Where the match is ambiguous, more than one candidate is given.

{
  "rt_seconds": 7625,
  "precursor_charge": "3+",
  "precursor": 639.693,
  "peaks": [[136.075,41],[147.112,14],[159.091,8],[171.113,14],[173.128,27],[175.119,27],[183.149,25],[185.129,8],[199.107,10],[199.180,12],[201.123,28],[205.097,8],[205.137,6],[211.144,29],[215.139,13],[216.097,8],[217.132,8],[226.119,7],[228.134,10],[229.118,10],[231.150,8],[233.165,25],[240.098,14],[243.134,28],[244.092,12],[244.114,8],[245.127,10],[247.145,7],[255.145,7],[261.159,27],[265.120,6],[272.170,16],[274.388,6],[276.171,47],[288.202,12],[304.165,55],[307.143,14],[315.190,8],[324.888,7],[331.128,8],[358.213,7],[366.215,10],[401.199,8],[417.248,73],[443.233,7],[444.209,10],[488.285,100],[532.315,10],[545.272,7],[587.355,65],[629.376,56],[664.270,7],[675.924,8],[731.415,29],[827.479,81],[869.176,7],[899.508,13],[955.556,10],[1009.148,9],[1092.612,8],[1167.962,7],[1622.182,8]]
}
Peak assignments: 175.119 (y1 +R), 272.170 (y2 +P), 532.315 (y4 +FL), 629.376 (y5 +P), 315.190 (y5^2+), 827.479 (y7 +PT), 304.165 (b2 +[+57.0215]-VF), 417.248 (b3 +L), 488.285 (b4 +A), 587.355 (b5 +V), 255.145 (y2-17), 276.171 (a2), 171.113 (AV internal), 183.149 (LP-28 internal), 185.129 (LA internal), 199.107 (PT internal), 201.123 (VE-28 internal), 211.144 (LP internal), 217.132 (PF-28 internal), 226.119 (QP internal), 229.118 (VE internal), 233.165 (FL-28 internal), 245.127 (PF internal), 247.145 (VF internal), 261.159 (FL internal), 358.213 (PFL internal)
Potential peptides:
1) [+57.0215]-VFLAVFVEQPTPFLPR (75%)
Measured neutral mass: 1916.057 Da

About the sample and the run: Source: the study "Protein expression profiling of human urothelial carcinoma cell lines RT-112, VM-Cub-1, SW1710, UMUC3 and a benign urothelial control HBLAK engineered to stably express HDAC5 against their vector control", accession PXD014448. This one is from Homo sapiens. Sample conditions: strain: SW1710; material: cultured cells; genotype: HDAC5 overexpression (lentiviral); health: urothelial carcinoma; medium: DMEM GlutaMAX with 10% fetal calf serum. For digestion, trypsin was used. Data were collected with HCD fragmentation on Q Exactive.